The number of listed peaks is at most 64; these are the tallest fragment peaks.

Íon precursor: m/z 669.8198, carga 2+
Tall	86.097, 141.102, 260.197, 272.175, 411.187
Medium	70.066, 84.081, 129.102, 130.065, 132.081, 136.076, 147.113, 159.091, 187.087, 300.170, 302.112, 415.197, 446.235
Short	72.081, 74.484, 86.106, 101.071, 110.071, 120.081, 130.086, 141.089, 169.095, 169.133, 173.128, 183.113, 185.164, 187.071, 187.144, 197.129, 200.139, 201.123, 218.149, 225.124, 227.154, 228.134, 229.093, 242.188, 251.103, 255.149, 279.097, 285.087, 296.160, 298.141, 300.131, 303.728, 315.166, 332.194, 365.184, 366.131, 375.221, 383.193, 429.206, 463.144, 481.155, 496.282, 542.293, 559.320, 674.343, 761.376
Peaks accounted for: imm(K-NH3) 84.08, imm(L/I) 86.10, y1-H2O 129.10, y1-NH3 130.09, imm(Y) 136.08, y1 147.11, imm(W) 159.09, y2-H2O 200.14, y2-NH3 201.12, y2 218.15, internal IN 228.13, internal NN 229.09, internal YS 251.10, a2 272.18, internal DY 279.10, internal NNA 300.13, b2 300.17, internal WD 302.11, y3-NH3 315.17, y3 332.19, internal DYS 366.13, b3 415.20, y4-NH3 429.21, y4 446.24, internal DYSD 481.16, y5-NH3 542.29, y5 559.32, y6 674.34, y7 761.38
Likeliest peptide: LWDYSDINNAK (almost certain, 99%)
Modifications: none
Formula: C60H87N15O20
Bonds covered: 9 of 10
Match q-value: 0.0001
Taxon: Fructobacillus tropaeoli
Measured neutral mass: 1337.625 Da
Order not fixed by the main ion series: L1-W2

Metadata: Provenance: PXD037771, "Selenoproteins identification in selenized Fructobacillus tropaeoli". Origin (species): Fructobacillus tropaeoli. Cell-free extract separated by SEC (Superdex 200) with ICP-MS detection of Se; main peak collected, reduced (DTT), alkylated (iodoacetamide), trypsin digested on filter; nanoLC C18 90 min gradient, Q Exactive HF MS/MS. Experimental condition: strain: CRL 2034; material: cell-free extract; medium: MRSf; time: 24 h growth; extract: size-exclusion chromatography selenium peak fraction, trypsin digest. Digested with trypsin. MS/MS on Q Exactive HF, fragmentation by HCD.